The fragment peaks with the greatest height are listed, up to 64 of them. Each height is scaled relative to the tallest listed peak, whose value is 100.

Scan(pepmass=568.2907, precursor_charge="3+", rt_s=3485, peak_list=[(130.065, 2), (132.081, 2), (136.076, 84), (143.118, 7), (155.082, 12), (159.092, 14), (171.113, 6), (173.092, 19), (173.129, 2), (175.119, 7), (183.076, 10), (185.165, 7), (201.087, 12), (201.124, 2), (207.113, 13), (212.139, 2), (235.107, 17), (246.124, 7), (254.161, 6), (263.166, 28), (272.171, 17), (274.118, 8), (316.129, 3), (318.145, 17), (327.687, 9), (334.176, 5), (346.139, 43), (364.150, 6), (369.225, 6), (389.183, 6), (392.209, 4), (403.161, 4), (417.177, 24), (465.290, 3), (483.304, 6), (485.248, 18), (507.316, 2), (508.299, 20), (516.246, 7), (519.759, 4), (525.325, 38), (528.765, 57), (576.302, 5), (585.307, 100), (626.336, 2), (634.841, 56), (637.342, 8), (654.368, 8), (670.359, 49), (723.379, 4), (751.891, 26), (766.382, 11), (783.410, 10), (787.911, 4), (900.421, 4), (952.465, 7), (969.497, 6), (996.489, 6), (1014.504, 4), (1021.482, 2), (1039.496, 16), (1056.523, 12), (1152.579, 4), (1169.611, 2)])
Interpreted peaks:
175.119,y1
272.171,y2
525.325,y4
263.166,y4²⁺
654.368,y5
327.687,y5²⁺
783.410,y6
392.209,y6²⁺
969.497,y7
485.248,y7²⁺
1056.523,y8
528.765,y8²⁺
1169.611,y9
585.307,y9²⁺
634.841,y10²⁺
670.359,y11²⁺
751.891,y12²⁺
201.087,b2
364.150,b3
254.161,y2-H2O
507.316,y4-H2O
508.299,y4-NH3
637.342,y5-NH3
766.382,y6-NH3
952.465,y7-NH3
1039.496,y8-NH3
519.759,y8-H2O²⁺
1152.579,y9-NH3
576.302,y9-H2O²⁺
183.076,b2-H2O
346.139,b3-H2O
417.177,b4-H2O
516.246,b5-H2O
173.092,a2
143.118,internal AV-CO
171.113,internal AV
173.129,internal LS-CO
201.124,internal LS
207.113,internal AY-CO
235.107,internal AY
246.124,internal SW-CO
274.118,internal SW
316.129,internal WE
334.176,internal YAV
403.161,internal SWE
136.076,Y immonium
159.092,W immonium
Assignment: EAYAVLSWEEPRPR
Estimated probability: 99%
Mods: none
Molecular formula: C77H115N21O23
Theoretical neutral mass: 1701.8475 Da
Precursor error: +1.6 ppm
Matched intensity: 90%
Backbone bonds with an ion: 11 of 13
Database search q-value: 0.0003
From protein: Myomesin-3 (Myom3, A2ABU4)
Species: Mus musculus
Measured neutral mass: 1701.850 Da

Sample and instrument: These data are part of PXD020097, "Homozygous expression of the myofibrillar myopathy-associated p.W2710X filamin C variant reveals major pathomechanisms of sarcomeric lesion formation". Source organism: Mus musculus. Sample details: material: soleus muscle fiber sarcoplasm, laser-microdissected; extract: tryptic digest. Cleaved with trypsin. Note that the instrument was Q Exactive.